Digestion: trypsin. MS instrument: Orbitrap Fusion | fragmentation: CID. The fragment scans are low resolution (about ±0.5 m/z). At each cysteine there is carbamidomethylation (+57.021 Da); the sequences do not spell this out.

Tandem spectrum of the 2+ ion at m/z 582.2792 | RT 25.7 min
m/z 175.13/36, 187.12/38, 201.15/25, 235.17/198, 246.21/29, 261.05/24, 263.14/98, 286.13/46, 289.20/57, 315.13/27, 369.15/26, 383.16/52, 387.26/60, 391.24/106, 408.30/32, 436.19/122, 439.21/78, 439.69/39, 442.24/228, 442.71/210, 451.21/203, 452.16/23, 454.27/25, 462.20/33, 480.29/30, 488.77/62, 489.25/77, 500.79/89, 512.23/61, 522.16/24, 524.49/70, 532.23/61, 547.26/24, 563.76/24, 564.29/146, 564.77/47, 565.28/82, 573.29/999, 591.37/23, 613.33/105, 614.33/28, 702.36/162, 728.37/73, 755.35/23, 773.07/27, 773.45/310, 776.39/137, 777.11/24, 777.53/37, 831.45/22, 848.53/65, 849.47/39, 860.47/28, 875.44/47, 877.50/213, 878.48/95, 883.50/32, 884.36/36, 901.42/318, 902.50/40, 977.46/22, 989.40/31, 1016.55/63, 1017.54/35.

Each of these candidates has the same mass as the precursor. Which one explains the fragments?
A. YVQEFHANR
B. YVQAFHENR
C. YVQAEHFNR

C - YVQAEHFNR. Looking at matched b and y ions, we get 11 for A, 13 for B and 17 for C.

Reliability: 99%
Ions assigned: 175.13 y1; 289.20 y2; 436.19 y3; 702.36 y5; 773.45 y6; 387.26 y6 2+; 901.42 y7; 451.21 y7 2+; 500.79 y8 2+; 263.14 b2; 391.24 b3; 462.20 b4; 591.37 b5; 728.37 b6; 875.44 b7; 989.40 b8; 755.35 y6-H2O; 883.50 y7-H2O; 884.36 y7-NH3; 442.24 y7-H2O 2+; 235.17 a2; 902.50 y7 M+1